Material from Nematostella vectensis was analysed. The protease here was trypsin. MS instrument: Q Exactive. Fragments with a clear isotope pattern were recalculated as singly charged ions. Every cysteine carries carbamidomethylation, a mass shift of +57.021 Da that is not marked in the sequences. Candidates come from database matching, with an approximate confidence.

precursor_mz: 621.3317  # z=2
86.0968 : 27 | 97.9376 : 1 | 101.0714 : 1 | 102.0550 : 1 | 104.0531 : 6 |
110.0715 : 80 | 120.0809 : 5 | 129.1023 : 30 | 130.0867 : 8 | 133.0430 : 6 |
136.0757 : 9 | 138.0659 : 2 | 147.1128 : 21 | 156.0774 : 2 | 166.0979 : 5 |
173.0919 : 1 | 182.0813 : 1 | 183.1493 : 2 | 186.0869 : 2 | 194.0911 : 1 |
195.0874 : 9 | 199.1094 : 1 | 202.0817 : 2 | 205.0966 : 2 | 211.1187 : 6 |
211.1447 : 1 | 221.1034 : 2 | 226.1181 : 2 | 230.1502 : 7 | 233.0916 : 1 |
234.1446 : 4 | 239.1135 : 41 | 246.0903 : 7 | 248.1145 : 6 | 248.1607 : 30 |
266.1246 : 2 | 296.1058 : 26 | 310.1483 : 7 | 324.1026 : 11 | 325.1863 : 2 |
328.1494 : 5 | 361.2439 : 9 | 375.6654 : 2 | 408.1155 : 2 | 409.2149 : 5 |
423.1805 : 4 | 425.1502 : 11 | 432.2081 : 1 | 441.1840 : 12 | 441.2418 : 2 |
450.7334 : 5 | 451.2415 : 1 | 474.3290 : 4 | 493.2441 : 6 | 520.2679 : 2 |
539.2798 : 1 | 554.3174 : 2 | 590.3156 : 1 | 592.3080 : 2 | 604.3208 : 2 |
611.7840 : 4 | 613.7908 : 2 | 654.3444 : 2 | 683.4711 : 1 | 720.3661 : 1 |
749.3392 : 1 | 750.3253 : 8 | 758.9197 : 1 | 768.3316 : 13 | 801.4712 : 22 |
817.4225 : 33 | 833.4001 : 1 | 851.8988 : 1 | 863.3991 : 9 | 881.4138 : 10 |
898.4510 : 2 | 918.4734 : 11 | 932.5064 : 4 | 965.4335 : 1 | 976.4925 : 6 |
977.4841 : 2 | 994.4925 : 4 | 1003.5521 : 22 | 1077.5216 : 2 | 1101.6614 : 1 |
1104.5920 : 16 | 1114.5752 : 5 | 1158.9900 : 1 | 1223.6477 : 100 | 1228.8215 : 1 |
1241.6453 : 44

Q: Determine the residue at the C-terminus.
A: Lysine, i.e. K.

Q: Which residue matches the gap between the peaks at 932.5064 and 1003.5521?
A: The two peaks differ by 71.0457; this matches alanine (A), residue mass 71.0371.

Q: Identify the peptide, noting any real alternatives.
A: HTAMPTEIITK (0.99)

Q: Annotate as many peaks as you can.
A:
  86.0968 immonium L/I
  102.0550 immonium E
  104.0531 immonium M
  110.0715 immonium H
  129.1023 y1-H2O
  130.0867 y1-NH3
  147.1128 y1
  173.0919 TA internal
  211.1187 a2
  221.1034 b2-H2O
  230.1502 y2-H2O
  239.1135 b2
  248.1607 y2
  310.1483 b3
  328.1494 PTE internal
  361.2439 y3
  375.6654 b7-H2O^2
  423.1805 b4-H2O
  432.2081 b8-H2O^2
  441.1840 b4
  474.3290 y4
  539.2798 b10-H2O^2
  554.3174 PTEII internal
  750.3253 b7-H2O
  768.3316 b7
  801.4712 y7
  863.3991 b8-H2O
  881.4138 b8
  932.5064 y8
  976.4925 b9-H2O
  994.4925 b9
  1003.5521 y9
  1077.5216 b10-H2O
  1104.5920 y10
  1241.6453 prec